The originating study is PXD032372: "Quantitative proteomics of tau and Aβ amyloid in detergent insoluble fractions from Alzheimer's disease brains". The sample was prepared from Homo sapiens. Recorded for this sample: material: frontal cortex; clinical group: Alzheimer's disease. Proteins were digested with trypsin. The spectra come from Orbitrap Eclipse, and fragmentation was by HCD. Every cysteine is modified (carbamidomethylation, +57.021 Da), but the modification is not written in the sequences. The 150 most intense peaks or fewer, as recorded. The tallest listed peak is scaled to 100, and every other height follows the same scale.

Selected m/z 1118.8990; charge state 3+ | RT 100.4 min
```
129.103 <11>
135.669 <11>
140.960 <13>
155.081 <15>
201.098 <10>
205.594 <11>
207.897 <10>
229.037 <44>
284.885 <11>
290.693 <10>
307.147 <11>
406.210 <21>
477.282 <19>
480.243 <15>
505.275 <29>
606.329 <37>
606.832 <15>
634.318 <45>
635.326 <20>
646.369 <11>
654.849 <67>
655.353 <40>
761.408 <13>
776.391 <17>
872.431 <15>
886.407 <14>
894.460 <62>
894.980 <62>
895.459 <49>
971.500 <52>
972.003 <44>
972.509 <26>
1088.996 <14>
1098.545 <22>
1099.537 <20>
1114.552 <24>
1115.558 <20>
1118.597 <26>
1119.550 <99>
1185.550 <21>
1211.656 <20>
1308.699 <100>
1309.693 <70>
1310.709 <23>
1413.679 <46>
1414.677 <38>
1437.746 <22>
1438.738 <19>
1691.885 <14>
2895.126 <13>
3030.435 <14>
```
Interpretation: DISPEKSELDLGEPGPPGVEPPPQLLDIQCK [90%]
Modifications: only the fixed ones
Theoretical neutral mass: 3353.6701 Da
Organism: Homo sapiens
Observed mass: 3353.675 Da
Residues whose order the peaks leave open: D1-E8, L9-E13, P14-G15, P16-V19, P22-L25, L26-Q29, C30-K31
Fragment matches: 307.147 y2, 776.391 y6, 1211.656 y10, 606.329 y10^2+, 1308.699 y11, 654.849 y11^2+, 1437.746 y12, 894.460 y16^2+, 971.500 y18^2+, 886.407 b8, 1413.679 b13, 129.103 y1-H2O, 634.318 b12-NH3^2+, 872.431 b17-H2O^2+, 155.081 internal PG, 406.210 internal PGPPG, 480.243 internal PPGVE, 505.275 internal PGPPGV, 606.832 y10^2+ M+1, 655.353 y11^2+ M+1, 972.003 y18^2+ M+1, 972.509 y18^2+ M+2, 1309.693 y11 M+1, 1414.677 b13 M+1, 1438.738 y12 M+1